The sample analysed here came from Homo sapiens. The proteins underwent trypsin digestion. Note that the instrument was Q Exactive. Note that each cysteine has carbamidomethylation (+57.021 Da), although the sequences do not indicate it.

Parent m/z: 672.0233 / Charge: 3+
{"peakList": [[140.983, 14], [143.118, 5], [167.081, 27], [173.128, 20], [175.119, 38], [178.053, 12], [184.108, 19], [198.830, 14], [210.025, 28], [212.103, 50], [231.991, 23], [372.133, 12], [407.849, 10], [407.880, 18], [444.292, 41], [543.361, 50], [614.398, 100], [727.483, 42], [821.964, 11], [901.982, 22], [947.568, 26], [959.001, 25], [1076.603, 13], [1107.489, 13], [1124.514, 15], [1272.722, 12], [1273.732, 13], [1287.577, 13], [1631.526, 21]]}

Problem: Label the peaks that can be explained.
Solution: y1 +R 175.119; y4 +AVV 444.292; y5 +V 543.361; y6 +A 614.398; y7 +L 727.483; y9 +GY 947.568; y10 +E 1076.603; y12 +PV 1272.722; y15++ +VDR 821.964; y16++ +C 901.982; y17++ +N 959.001; b2 +PN 212.103; b3 +C 372.133; b10 1124.514; b11 +Y 1287.577; b10-NH3 1107.489; a2 184.108; y12 M+1 1273.732

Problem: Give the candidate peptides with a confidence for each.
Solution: PNCVDRPVEGYLAVAVVR (99%)